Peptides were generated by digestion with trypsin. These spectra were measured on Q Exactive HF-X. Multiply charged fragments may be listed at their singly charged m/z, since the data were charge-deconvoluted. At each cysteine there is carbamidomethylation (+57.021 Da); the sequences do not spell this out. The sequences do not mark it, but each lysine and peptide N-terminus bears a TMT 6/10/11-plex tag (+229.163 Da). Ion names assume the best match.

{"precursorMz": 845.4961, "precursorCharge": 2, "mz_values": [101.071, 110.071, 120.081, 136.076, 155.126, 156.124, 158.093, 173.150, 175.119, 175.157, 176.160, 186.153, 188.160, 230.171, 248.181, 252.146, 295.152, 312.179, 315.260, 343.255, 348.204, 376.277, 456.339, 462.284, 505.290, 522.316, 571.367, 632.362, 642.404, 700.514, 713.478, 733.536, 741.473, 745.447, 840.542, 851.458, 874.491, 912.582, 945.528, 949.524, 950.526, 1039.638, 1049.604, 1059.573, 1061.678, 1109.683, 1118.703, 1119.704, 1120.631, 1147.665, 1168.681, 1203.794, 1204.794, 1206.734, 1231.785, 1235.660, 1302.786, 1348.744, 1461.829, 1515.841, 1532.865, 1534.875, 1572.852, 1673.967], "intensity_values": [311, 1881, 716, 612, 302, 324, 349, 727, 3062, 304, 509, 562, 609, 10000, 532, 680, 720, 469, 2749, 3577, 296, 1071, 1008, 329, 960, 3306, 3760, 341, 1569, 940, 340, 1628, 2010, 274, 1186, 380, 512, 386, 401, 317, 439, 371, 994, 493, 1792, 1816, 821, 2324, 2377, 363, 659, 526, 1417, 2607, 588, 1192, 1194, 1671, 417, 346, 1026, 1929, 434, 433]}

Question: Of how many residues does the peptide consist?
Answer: It contains 13 residues.

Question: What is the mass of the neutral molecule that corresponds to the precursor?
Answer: It is 1688.978 Da, since (m/z − 1.00728) × 2 gives that value.

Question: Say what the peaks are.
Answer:
175.119  y1+ +R
312.179  y2+ +H
522.316  y4+ +PL
949.524  y8+
343.255  b1+ +I
456.339  b2+ +L
571.367  b3+ +D
642.404  b4+ +A
741.473  b5+ +V
840.542  b6+ +V
1039.638  b8+ +AQ
1168.681  b9+ +E
158.093  y1-NH3+
295.152  y2-NH3+
505.290  y4-NH3+
315.260  a1+
713.478  a5+
348.204  int. PLH
101.071  Q immonium
110.071  H immonium
230.171  intact tag

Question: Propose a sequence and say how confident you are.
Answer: ILDAVVAQEPLHR (near certain, 99%)

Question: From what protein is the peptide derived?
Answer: 116 kDa U5 small nuclear ribonucleoprotein component (EFTUD2, Q15029), residues 791 to 803.

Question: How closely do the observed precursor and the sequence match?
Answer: The theoretical m/z is 845.4961, which gives an error of 0.0 ppm.